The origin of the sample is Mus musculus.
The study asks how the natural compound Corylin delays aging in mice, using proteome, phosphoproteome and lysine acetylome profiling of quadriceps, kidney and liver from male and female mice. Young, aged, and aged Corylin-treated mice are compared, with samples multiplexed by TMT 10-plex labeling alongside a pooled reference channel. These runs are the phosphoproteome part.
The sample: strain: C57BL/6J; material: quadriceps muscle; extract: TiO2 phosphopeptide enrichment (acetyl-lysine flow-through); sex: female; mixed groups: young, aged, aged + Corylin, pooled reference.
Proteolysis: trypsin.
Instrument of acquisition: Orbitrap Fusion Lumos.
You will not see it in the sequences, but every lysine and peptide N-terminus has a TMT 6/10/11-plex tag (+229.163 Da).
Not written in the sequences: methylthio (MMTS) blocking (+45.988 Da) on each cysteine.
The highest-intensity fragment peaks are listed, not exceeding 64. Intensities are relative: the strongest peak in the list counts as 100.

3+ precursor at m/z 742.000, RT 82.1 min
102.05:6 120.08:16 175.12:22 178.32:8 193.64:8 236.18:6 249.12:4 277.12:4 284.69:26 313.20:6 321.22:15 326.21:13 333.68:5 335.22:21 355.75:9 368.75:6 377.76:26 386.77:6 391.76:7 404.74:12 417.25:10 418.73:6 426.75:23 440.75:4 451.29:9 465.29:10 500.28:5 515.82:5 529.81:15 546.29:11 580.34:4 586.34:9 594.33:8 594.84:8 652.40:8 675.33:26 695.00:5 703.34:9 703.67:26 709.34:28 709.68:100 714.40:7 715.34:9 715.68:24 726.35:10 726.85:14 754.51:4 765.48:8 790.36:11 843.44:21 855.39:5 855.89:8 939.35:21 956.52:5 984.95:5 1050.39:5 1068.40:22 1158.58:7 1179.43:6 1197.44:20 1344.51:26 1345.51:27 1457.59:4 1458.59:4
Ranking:
1. RLS(+79.97)TIFEECDEELER [0.98]
Mods: phosphorylation on S3
Theoretical neutral mass: 2222.9792 Da
Cleavages seen: 12 of 14
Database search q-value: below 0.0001
Measured neutral mass: 2222.978 Da
What each peak is: 709.34 (prec-H3PO4³⁺); 1345.51 (y10 iso1); 675.33 (y5); 284.69 (b3-H3PO4²⁺); 1344.51 (y10); 175.12 (y1); 1068.40 (y8); 335.22 (b4-H3PO4²⁺); 939.35 (y7); 1197.44 (y9); 120.08 (imm F); 529.81 (b7-H3PO4²⁺); 726.85 (b10-H3PO4²⁺ iso1); 790.36 (y6); 546.29 (y4); 726.35 (b10-H3PO4²⁺); 417.25 (y3); 465.29 (b6-H3PO4²⁺); 594.84 (b8-H3PO4²⁺ iso1); 193.64 (b1²⁺); 594.33 (b8-H3PO4²⁺); 855.89 (b12-H3PO4²⁺ iso1); 391.76 (b5-H3PO4²⁺); 102.05 (imm E); 1179.43 (y9-H2O); 855.39 (b12-H3PO4²⁺); 1050.39 (y8-H2O); 333.68 (b3²⁺); 277.12 (internal FE); 1458.59 (y11 iso1); 1457.59 (y11); 249.12 (internal FE-CO); 440.75 (b5²⁺)